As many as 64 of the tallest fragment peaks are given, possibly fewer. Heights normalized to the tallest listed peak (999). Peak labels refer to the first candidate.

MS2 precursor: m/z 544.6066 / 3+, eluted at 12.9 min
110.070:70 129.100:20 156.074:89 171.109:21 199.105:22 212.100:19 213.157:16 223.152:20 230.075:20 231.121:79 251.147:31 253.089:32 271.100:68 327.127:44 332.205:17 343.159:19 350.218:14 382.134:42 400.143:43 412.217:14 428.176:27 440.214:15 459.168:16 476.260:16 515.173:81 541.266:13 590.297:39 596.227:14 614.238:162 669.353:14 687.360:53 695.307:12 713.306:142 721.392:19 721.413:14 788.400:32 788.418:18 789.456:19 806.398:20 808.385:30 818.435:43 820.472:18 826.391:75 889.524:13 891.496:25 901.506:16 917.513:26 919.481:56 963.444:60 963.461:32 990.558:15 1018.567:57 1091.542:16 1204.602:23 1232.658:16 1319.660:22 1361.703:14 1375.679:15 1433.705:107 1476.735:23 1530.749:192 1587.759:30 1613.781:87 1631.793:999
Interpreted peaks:
- 156.07: y1 +H
- 271.10: y2 +D
- 400.14: y3 +E
- 515.17: y4 +D
- 614.24: y5 +V
- 713.31: y6 +V
- 826.39: y7 +L
- 963.46: y8 +H
- 1091.54: y9 +K
- 1319.66: y11 +DL
- 1433.71: y12 +N
- 1530.75: y13 +P
- 199.11: b2 +TP
- 428.18: b4 +ND
- 541.27: b5 +L
- 669.35: b6 +K
- 1018.57: b9 +HLV
- 1232.66: b11 +VD
- 1361.70: b12 +E
- 1476.74: b13 +D
- 253.09: y2-H2O
- 382.13: y3-H2O
- 596.23: y5-H2O
- 695.31: y6-H2O
- 808.39: y7-H2O
- 788.40: b7-H2O
- 1631.79: prec
- 212.10: internal PN
- 213.16: internal LV
- 230.08: internal ND
- 251.15: internal HL
- 327.13: internal PND
- 343.16: internal NDL
- 350.22: internal HLV
- 440.21: internal PNDL
- 459.17: internal VDED
- 110.07: imm H
Top candidate: TPNDLKHLVVDEDH
Posterior probability: 99%
Other candidates: none in contention
Chemical formula: C70H110N20O25
Monoisotopic mass: 1630.7951 Da
Intensity explained: 77%
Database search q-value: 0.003
Organism: Homo sapiens
Residues the ladder does not order: none

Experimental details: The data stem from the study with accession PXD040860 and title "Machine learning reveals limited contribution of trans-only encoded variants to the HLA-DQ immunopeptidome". Sampled organism(s): Homo sapiens. Experimental condition: run type: fraction series; strain: IHW09084; material: HLA-homozygous B lymphoblastoid cells; medium: RPMI with 15% fetal bovine serum and sodium pyruvate; extract: HLA-DQ-bound peptides (SPVL3 antibody affinity eluate); fraction: RP-HPLC fraction 18. Protease digestion: not performed. Mass spectrometer used: TripleTOF 5600.